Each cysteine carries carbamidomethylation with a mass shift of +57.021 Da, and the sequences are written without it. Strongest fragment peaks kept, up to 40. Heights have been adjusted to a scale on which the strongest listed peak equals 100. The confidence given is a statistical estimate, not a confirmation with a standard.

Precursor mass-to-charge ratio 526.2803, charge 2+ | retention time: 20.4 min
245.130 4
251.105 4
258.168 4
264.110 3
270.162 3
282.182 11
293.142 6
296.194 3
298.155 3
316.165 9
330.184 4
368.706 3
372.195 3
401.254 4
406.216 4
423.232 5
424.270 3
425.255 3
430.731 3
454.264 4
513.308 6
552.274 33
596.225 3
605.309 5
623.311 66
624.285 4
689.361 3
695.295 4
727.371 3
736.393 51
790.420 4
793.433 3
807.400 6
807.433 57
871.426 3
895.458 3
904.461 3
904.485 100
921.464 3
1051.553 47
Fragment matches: b2 245.130, PAI internal 282.182, b3-18 298.155, b3 316.165, y6^2 368.706, y3-17 406.216, y3 423.232, y4 552.274, y5-18 605.309, y5 623.311, y6 736.393, y7-17 790.420, y7 807.433, y8 904.485, p 1051.553
Proposed peptide: FPAIAETFR
Certainty: 0.99
Also possible: n/a
Modified residues: none; Formula: C50H74N12O13; Share of listed intensity explained: 82%; Cleavages seen: 6 of 8; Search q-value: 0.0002; Protein's organism: Akkermansia muciniphila; Neutral mass: 1050.546 Da

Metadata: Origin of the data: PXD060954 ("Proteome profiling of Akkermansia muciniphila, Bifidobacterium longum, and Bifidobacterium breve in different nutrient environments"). Organism of origin: Akkermansia muciniphila ATCC BAA-835. The sample: strain: ATCC BAA-835; treatment: monoculture; medium: BHI base medium; material: cell pellet; time: 24 h. Enzymatic digestion was performed using trypsin. Run on timsTOF Pro.